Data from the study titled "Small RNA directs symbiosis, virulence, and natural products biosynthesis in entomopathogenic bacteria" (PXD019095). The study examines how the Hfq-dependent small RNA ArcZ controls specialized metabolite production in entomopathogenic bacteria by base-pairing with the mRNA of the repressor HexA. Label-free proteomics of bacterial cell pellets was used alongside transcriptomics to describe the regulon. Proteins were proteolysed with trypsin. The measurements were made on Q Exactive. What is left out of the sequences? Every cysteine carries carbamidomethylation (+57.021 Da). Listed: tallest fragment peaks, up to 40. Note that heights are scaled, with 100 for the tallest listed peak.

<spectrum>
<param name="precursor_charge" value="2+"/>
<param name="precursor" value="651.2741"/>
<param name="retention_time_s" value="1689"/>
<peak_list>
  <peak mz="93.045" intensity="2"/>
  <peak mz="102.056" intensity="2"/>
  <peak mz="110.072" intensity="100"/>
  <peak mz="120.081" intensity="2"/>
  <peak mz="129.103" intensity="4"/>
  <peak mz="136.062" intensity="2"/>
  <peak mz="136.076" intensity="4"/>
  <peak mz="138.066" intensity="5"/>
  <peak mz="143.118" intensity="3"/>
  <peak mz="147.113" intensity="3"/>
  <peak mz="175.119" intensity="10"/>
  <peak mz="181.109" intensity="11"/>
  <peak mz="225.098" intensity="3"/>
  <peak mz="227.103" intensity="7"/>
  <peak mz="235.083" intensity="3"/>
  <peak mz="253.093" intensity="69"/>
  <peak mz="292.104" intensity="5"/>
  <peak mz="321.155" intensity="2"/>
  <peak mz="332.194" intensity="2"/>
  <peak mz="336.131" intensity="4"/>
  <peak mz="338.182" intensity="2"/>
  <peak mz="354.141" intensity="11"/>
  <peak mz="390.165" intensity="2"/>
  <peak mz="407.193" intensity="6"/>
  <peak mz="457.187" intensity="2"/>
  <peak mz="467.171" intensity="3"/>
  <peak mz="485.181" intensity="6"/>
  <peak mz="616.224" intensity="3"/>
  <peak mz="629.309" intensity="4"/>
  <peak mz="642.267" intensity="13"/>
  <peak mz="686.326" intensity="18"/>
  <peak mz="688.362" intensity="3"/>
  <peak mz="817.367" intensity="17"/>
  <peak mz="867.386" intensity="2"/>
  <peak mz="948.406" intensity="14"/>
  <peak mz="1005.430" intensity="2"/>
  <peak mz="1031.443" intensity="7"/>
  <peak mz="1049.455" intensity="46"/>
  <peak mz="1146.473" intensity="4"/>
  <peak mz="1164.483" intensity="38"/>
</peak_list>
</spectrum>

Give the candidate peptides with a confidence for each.
  HDTMMGGFSYR (firm)

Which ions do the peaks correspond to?
imm(H) (110.072), imm(F) (120.081), imm(Y) (136.076), y1 (175.119), a2 (225.098), b2-H2O (235.083), b2 (253.093), y2-NH3 (321.155), b3-H2O (336.131), y2 (338.182), b3 (354.141), a4 (457.187), b4-H2O (467.171), b4 (485.181), b5 (616.224), y5 (629.309), precursor-H2O++ (642.267), y6 (686.326), y7 (817.367), y8 (948.406), y9-H2O (1031.443), y9 (1049.455), y10-H2O (1146.473), y10 (1164.483)

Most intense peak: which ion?
The ion observed at m/z 110.072 is imm(H). It represents the immonium ion of histidine.

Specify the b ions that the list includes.
b2, b3, b4 and b5.

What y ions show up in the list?
y1, y2, y5, y6, y7, y8, y9 and y10.

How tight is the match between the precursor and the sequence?
Calc. m/z 651.2737, error +0.6 ppm.